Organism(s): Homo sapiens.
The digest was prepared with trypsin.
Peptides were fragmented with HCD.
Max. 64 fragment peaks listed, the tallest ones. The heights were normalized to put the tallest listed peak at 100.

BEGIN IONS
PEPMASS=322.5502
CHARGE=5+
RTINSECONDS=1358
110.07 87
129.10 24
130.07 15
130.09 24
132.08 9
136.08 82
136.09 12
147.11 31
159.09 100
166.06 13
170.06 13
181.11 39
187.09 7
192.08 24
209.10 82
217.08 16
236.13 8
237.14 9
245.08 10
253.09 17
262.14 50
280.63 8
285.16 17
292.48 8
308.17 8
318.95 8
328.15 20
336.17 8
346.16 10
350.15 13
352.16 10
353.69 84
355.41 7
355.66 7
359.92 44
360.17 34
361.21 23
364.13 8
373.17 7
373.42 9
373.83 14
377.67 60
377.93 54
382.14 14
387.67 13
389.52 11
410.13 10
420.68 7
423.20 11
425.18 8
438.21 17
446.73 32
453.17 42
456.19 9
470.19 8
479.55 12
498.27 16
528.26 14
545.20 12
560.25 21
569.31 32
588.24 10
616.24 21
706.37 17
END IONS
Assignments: 110.07 is H immonium, 129.10 is y(1)-H2O, 130.09 is y(1)-NH3, 136.08 is Y immonium, 147.11 is y(1), 159.09 is W immonium, 181.11 is y(3) 2+, 209.10 is int. AH, 217.08 is int. DE-CO, 236.13 is y(6) 3+, 237.14 is int. HV, 245.08 is int. DE, 253.09 is int. HD, 262.14 is y(2), 285.16 is y(5) 2+, 308.17 is int. AHV, 318.95 is p-H2O 5+, 346.16 is int. HAH, 350.15 is int. YW, 352.16 is int. HVD, 353.69 is y(6) 2+, 361.21 is y(3), 364.13 is int. HDE-H2O, 382.14 is int. HDE, 423.20 is int. AHVD, 425.18 is b(4), 438.21 is y(7)-NH3 2+, 446.73 is y(7) 2+, 453.17 is int. AHDE, 479.55 is y(11) 3+, 498.27 is y(4), 528.26 is y(8) 2+, 545.20 is int. HDEY, 569.31 is y(5), 706.37 is y(6)
First choice: TAHDEYWHAHVDK, almost certain
Modifications: none
Molecular formula: C72H97N21O22
Calculated mass: 1607.7117 Da
Mass error: +1.8 ppm
Matched intensity: 67%
Protein's organism: Homo sapiens
Neutral mass: 1607.715 Da
Residues whose order the peaks leave open: T1-A2, H3-D4